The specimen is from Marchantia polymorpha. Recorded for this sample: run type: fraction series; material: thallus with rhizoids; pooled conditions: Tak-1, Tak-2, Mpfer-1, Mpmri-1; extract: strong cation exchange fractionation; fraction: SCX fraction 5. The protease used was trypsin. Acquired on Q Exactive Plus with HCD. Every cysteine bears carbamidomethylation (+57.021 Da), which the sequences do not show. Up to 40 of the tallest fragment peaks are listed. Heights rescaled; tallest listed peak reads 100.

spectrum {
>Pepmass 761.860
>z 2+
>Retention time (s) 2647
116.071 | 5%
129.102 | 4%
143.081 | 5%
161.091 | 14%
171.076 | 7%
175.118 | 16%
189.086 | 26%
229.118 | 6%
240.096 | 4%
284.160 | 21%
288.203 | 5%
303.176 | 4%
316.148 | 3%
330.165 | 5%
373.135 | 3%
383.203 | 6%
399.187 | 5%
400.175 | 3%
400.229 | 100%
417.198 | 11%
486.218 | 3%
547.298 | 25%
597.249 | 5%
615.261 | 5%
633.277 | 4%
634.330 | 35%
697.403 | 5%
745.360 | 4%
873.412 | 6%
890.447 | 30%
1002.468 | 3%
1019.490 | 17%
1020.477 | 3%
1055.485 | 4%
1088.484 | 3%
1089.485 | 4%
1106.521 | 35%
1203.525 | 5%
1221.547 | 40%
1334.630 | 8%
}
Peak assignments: 175.12: y1, 303.18: y2, 400.23: y3, 547.30: y4, 634.33: y5, 890.45: y7, 1019.49: y8, 1106.52: y9, 1221.55: y10, 1334.63: y11, 189.09: b2, 417.20: b4, 633.28: b6, 383.20: y3-NH3, 745.36: y6-NH3, 873.41: y7-NH3, 1002.47: y8-NH3, 1089.49: y9-NH3, 171.08: b2-H2O, 284.16: b3-H2O, 399.19: b4-H2O, 486.22: b5-H2O, 615.26: b6-H2O, 1203.53: b11-NH3, 161.09: a2, 229.12: internal LD, 316.15: internal LDS, 330.17: internal TLD
Suggested sequence: STLDSEQQSFPQR
Confidence: 99%
Modified residues: none
Molecular formula: C63H99N19O25
Backbone bonds with an ion: 10 of 12
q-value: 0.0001
Precursor neutral mass: 1521.705 Da
Stretches of unproven order: S1-T2